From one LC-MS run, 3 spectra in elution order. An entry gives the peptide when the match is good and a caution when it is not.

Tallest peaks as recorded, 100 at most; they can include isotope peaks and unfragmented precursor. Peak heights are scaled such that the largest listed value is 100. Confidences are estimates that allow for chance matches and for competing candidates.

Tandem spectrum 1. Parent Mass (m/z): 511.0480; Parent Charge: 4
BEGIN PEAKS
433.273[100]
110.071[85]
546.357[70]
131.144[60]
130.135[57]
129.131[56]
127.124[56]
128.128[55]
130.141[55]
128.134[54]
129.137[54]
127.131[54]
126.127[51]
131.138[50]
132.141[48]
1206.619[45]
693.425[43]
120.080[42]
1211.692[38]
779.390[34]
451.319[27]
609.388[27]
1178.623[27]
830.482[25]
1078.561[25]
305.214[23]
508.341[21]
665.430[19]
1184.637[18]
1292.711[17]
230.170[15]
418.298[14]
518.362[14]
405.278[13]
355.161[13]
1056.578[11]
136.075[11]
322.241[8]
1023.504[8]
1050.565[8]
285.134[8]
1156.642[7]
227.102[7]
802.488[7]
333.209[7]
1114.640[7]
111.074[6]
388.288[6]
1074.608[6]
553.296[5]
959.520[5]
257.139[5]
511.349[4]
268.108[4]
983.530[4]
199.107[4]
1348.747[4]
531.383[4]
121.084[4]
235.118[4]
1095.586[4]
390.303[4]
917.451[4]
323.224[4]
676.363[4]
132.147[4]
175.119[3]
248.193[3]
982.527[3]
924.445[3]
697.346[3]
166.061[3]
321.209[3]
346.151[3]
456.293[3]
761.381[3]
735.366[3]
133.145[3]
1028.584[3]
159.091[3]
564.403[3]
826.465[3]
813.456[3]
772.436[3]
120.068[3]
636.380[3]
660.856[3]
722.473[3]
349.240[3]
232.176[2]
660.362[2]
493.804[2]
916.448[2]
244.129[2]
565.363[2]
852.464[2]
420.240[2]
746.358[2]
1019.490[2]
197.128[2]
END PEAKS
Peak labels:
110.07,immonium H
111.07,immonium H isotope
120.08,immonium F
121.08,immonium F isotope
126.13,reporter
127.12,reporter
127.13,reporter
128.13,reporter
128.13,reporter
129.13,reporter
129.14,reporter
130.14,reporter
130.14,reporter
131.14,reporter
131.14,reporter
132.14,reporter
132.15,reporter
133.15,reporter
235.12,internal HP
257.14,internal FH-CO
285.13,internal FH
305.21,cleaved tag
405.28,a_1
433.27,b_1
451.32,y_1
508.34,y_2
518.36,a_2
546.36,b_2
609.39,y_3
665.43,a_3
693.43,b_3
722.47,y_4
802.49,a_4
813.46,b_4-NH3
830.48,b_4
1050.57,a_6
1078.56,b_6
1114.64,y_7
1178.62,a_7
1206.62,b_7
1211.69,y_8
1348.75,y_9
Top hit: [TMTpro]-QLFHPEQLITGK[TMTpro] with a sodium ion in place of a proton (+21.982 Da) (unlocalised) (probable, 90%)

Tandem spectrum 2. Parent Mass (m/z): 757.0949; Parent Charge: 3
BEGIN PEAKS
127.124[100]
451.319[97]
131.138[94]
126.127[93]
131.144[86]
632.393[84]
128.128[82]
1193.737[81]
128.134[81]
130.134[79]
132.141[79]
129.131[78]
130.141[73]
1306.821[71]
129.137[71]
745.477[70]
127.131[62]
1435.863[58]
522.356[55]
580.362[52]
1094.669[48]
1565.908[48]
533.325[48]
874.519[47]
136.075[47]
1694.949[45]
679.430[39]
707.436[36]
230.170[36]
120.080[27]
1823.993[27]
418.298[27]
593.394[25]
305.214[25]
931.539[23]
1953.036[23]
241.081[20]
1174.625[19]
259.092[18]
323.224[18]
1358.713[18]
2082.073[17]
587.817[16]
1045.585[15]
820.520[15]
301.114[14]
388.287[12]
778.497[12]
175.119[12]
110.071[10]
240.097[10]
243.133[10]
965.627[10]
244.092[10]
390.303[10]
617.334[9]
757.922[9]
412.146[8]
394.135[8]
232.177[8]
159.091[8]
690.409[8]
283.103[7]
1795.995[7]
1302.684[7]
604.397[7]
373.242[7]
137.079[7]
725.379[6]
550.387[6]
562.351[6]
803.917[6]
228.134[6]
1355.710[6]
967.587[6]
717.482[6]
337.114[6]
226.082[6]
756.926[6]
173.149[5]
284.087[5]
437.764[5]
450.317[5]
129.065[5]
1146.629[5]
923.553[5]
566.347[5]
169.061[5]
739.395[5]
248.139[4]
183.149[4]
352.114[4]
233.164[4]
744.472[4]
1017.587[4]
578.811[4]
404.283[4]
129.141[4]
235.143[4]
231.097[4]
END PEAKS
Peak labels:
120.08,immonium F
126.13,reporter
127.12,reporter
127.13,reporter
128.13,reporter
128.13,reporter
129.13,reporter
129.14,reporter
129.14,reporter
130.13,reporter
130.14,reporter
131.14,reporter
131.14,reporter
132.14,reporter
283.10,internal EGN-H2O
301.11,internal EGN
305.21,cleaved tag
390.30,a_1
418.30,b_1
451.32,y_1
522.36,y_2
533.33,b_2
593.39,y_3
604.40,a_3
632.39,b_3
690.41,y_4-NH3
707.44,y_4
717.48,a_4
745.48,b_4
820.52,y_5
874.52,b_5
931.54,b_6
967.59,y_6
1017.59,a_7
1045.59,b_7
1146.63,a_8
1174.63,b_8
1302.68,b_9
Top hit: [TMTpro]-IDVLEGNEQFINAAK[TMTpro] (secure, 99%)
Modifications: a TMTpro tag on the N-terminus and a TMTpro tag on K15 | Monoisotopic mass: 2268.2611 Da

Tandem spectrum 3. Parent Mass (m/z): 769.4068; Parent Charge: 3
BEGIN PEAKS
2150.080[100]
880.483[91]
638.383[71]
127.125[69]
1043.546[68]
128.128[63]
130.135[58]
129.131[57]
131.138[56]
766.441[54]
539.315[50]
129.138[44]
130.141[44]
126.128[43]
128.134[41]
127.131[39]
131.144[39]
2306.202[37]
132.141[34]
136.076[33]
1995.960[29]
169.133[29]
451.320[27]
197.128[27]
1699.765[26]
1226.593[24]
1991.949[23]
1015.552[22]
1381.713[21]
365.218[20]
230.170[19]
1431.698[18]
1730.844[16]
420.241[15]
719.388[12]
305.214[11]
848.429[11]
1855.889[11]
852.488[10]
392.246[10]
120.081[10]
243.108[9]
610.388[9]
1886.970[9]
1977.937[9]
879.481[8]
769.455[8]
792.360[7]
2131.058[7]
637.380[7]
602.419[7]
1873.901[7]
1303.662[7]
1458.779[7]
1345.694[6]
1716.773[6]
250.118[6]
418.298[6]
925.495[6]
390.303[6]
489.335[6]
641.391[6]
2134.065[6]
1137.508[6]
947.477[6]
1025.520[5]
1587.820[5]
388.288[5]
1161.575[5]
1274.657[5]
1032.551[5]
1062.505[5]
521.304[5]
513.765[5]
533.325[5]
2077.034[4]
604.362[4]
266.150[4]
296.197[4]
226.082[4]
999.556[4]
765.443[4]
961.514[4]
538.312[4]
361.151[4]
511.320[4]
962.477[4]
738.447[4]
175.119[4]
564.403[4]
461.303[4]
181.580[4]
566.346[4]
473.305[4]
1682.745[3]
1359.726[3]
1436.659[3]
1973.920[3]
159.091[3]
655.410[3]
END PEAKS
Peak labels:
126.13,reporter
127.13,reporter
127.13,reporter
128.13,reporter
128.13,reporter
129.13,reporter
129.14,reporter
130.14,reporter
130.14,reporter
131.14,reporter
131.14,reporter
132.14,reporter
305.21,cleaved tag
392.25,a_1
420.24,b_1
451.32,y_1
533.33,b_2
566.35,y_2
604.36,b_3
719.39,b_4
848.43,b_5
925.50,y_5
961.51,b_6
1032.55,b_7
1062.51,y_6
1161.58,y_7
1274.66,y_8
1345.69,y_9
1381.71,b_10
1458.78,y_10
1587.82,y_11
1855.89,b_14
1886.97,y_14
2306.20,precursor
Top hit: [TMTpro]-DLADELALVDVMEDK[TMTpro] plus a sodium ion in place of a proton (+21.982 Da), site not determined (uncertain, 40%)

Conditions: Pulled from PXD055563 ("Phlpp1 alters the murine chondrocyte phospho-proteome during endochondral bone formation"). Taxonomy: Mus musculus. Sample details: material: chondrocytes; extract: total protein (unenriched); fraction: 04. Proteins were subjected to digestion with trypsin. The experiment used Orbitrap Fusion Lumos as its mass spectrometer.